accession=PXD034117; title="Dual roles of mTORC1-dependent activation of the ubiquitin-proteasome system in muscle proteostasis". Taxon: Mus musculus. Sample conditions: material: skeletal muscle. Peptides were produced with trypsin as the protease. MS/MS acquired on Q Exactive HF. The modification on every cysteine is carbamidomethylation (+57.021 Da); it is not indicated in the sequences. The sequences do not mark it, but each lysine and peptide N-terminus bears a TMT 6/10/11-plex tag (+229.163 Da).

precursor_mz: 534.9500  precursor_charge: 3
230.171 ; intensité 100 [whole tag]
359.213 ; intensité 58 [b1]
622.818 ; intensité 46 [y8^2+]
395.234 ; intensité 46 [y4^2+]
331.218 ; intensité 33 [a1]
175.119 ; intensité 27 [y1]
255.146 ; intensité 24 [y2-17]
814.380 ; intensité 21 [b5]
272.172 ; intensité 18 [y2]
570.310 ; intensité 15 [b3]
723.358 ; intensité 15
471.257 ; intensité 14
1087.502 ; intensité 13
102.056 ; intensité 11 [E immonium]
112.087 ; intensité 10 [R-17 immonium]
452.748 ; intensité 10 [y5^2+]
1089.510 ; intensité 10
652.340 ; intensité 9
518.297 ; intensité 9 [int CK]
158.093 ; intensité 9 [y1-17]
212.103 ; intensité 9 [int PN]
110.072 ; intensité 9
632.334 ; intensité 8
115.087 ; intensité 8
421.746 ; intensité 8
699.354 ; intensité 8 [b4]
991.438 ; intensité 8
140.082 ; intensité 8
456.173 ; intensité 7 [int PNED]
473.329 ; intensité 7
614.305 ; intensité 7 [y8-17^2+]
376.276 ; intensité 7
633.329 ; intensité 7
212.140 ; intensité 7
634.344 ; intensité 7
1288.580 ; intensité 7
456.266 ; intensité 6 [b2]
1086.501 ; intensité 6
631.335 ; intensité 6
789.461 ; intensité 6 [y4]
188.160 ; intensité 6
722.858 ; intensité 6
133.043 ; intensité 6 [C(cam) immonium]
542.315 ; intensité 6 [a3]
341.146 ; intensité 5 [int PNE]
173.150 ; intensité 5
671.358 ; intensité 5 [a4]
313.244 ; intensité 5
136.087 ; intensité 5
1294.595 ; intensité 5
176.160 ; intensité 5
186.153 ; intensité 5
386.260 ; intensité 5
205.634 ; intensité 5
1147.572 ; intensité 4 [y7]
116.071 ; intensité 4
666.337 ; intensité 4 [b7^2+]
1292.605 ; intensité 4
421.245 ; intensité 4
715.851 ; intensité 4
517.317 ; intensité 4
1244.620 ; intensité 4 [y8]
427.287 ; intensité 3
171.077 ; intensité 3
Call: EPNEDCKPR (0.99)
Matched intensity: 68%
Residues the ladder does not order: C6-K7